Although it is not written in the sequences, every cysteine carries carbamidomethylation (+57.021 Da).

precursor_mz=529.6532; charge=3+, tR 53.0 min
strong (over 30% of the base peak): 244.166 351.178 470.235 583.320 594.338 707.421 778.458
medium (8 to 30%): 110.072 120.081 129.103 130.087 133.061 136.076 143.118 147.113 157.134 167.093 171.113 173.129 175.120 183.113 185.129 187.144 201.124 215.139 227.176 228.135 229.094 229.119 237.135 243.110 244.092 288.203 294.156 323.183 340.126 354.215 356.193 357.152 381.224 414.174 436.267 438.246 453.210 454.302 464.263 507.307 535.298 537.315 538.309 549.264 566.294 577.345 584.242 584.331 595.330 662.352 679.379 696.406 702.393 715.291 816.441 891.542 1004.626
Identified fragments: y1 at 147.113; y2 at 244.166; y3 at 381.224; y4 at 438.246; y5 at 537.315; y6 at 594.338; y7 at 707.421; y7 2+ at 354.215; y8 at 778.458; y9 at 891.542; y10 at 1004.626; b2 at 228.135; b4 at 470.235; b5 at 583.320; b6 at 696.406; y1-H2O at 129.103; y1-NH3 at 130.087; b4-NH3 at 453.210; b5-NH3 at 566.294; b6-NH3 at 679.379; int LG-CO at 143.118; int IA-CO at 157.134; int LG at 171.113; int IA at 185.129; int LL at 227.176; int NN at 229.094; int NQ at 243.110; int VGH at 294.156; int GVGH at 351.178; int NQL at 356.193; int NNQ at 357.152; imm. H at 110.072
Peptide candidates:
1. INNQLLIALGVGHPK	98%
Mods: none
Molecular formula: C72H123N21O19
Theoretical neutral mass: 1585.9304 Da
Error: +4.6 ppm
Intensity explained: 64%
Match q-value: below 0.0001

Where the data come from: The runs appear to be proteomic (1 µg total) injections of what may be sand samples, possibly extracted with acetic acid. They fall into two groups (e1 and e2) with three runs each. Enzyme: trypsin. How were the ions fragmented? By HCD.